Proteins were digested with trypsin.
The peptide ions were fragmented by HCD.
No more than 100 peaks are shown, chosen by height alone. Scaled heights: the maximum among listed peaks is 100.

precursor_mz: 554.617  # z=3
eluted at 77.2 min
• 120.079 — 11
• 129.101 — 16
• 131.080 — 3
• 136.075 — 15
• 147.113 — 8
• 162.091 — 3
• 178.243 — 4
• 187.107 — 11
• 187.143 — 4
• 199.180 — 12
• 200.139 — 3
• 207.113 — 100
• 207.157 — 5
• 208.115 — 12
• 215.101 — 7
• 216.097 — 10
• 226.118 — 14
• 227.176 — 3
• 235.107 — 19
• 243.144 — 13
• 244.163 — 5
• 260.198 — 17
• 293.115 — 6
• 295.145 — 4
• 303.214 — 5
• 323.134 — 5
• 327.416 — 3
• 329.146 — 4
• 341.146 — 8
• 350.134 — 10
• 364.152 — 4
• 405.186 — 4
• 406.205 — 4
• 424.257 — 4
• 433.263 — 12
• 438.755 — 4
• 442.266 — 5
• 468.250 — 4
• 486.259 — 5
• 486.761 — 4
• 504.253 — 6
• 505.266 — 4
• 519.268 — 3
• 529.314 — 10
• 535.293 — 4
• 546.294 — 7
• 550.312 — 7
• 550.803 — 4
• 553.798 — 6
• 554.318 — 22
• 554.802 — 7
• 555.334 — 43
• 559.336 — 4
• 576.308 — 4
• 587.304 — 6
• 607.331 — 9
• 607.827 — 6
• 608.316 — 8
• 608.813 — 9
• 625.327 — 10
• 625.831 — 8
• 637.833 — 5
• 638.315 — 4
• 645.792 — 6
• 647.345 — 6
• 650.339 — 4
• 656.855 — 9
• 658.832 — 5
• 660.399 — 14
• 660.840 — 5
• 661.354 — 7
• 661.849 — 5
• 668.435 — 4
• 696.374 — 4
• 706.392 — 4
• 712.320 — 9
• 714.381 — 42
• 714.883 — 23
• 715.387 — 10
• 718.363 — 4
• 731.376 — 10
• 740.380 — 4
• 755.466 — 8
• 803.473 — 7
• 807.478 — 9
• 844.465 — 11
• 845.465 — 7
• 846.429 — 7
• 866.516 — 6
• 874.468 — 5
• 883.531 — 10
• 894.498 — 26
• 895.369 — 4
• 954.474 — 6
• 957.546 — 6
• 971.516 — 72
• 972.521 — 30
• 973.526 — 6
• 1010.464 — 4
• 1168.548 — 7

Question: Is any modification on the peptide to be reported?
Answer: No, nothing to report.

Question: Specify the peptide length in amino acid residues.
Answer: 15 amino acid residues.

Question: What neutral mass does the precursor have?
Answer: Result 1660.829 Da; calc: (m/z − 1.00728) × 3.

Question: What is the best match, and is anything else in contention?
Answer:
1) SFDVNKPGAEIEDLK (99%)

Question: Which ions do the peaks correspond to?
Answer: [(120.079, "imm. F"), (129.101, "y1-H2O"), (147.113, "y1"), (207.113, "a2"), (208.115, "a2 13C"), (226.118, "internal PGA"), (235.107, "b2"), (260.198, "y2"), (329.146, "internal DVN"), (350.134, "b3"), (468.250, "internal PGAEI"), (486.259, "y9^2"), (486.761, "y9^2 13C"), (550.312, "y10^2"), (607.331, "y11^2"), (607.827, "y11^2 13C"), (656.855, "y12^2"), (714.381, "y13^2"), (714.883, "y13^2 13C"), (715.387, "y13^2 13C2"), (874.468, "y8"), (954.474, "y9-NH3"), (971.516, "y9"), (972.521, "y9 13C"), (973.526, "y9 13C2")]

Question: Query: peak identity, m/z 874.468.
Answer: At m/z 874.468 the ion is y8, which denotes the last 8 residues (GAEIEDLK), charge 1+.